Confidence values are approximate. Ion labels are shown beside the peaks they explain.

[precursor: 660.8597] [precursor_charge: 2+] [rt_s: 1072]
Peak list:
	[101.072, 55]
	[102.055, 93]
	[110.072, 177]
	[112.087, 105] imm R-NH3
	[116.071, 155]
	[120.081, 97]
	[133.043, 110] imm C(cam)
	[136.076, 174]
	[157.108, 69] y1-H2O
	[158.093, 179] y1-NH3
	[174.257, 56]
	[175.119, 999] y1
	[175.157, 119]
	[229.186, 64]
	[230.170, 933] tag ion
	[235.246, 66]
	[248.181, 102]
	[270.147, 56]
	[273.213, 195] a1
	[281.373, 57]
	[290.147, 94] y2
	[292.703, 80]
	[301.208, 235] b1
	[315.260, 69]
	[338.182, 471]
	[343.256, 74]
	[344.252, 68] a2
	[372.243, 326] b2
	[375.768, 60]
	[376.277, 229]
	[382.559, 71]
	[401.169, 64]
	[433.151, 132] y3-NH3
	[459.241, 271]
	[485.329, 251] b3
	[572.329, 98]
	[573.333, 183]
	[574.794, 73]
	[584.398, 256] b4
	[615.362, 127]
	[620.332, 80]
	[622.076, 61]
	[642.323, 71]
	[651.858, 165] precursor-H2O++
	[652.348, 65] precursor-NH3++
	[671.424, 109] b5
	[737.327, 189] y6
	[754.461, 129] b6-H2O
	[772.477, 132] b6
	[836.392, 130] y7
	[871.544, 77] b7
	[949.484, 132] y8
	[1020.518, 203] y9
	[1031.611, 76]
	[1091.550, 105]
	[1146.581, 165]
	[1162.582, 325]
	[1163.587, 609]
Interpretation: [+229.1629]-AALVSTVC[+57.0215]DR (0.99)
Chemical formula: C52[13C]4H98N15[15N]O18S
Theoretical neutral mass: 1319.7070 Da
Precursor mass error: -1.6 ppm
Intensity explained: 53%
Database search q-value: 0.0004
Protein's organism: Gallus gallus
Precursor neutral mass: 1319.705 Da
Order not shown by the fragments: none

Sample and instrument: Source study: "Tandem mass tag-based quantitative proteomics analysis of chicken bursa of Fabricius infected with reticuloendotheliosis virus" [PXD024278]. Sample organism: Gallus gallus. Enzymatic digestion was performed using trypsin. Acquired on Q Exactive Plus with HCD.